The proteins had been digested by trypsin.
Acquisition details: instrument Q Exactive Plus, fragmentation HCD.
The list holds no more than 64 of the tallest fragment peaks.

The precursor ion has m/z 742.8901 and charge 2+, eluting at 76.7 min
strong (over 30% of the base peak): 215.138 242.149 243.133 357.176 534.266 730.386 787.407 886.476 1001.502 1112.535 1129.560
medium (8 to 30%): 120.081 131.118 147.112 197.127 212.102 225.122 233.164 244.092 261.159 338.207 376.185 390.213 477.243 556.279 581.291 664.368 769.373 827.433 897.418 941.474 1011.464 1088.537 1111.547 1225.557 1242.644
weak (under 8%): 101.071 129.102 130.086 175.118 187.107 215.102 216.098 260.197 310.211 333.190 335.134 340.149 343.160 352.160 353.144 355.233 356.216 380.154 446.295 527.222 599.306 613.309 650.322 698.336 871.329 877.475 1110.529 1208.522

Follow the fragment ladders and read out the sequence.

The precursor at m/z 742.8901, charge 2+, has a neutral mass of 1483.766 Da.

Series: y; read from: C-terminus; start: water plus a proton (19.018):
y1 147.112: +128.094 = K
y2 333.190: +186.078 = W
y3 390.213: +57.023 = G
y4 477.243: +87.030 = S
y5 534.266: +57.023 = G
y7 730.386: +196.120 = a gap that could be P + V
y8 787.407: +57.021 = G
y9 886.476: +99.069 = V
y10 1001.502: +115.026 = D
y11 1129.560: +128.058 = Q
y12 1242.644: +113.084 = L/I
Step from the final y ion to the whole peptide (MH+): 242.13 = a gap that could be E + L/I, or K + N

b ions read from the N-terminal end; the starting point is a proton (1.007):
b2 243.133: +242.126 = a gap that could be E + L/I, or K + N
b3 356.216: +113.083 = L/I
b5 599.306: +243.090 = a gap that could be D + Q, or E + N, or G + W

Sequence with mass gaps: {242.126}LQDVG{196.120}GSGWK. L is written for L/I.

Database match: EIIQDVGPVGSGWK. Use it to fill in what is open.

The gap of 242.126 is EI, calculated 242.127.
The gap of 196.120 is PV, calculated 196.121.
Calculated mass 1483.767 Da; observed 1483.766 Da.

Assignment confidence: 99%
Peaks accounted for: 101.071 Q immonium, 129.102 y1-H2O, 130.086 y1-NH3, 147.112 y1, 187.107 DV-CO internal, 197.127 PV internal, 215.102 DV internal, 215.138 a2, 216.098 QD-CO internal, 225.122 b2-H2O, 242.149 IQ internal, 243.133 b2, 244.092 QD internal, 333.190 y2, 338.207 b3-H2O, 343.160 QDV internal, 355.233 IIQ internal, 356.216 b3, 357.176 IQD internal, 390.213 y3, 477.243 y4, 534.266 y5, 556.279 y11-H2O²⁺, 581.291 b5-H2O, 599.306 b5, 613.309 y12-NH3²⁺, 730.386 y7, 787.407 y8, 886.476 y9, 1001.502 y10, 1111.547 y11-H2O, 1112.535 y11-NH3, 1129.560 y11, 1242.644 y12
Likely also present: FLDVNGAAC(cam)YVTR/2 at m/z 743.36, with 175.118 y1, 261.159 b2, 376.185 b3, 897.418 y8, 1011.464 y9, 1110.529 y10, 1225.557 y11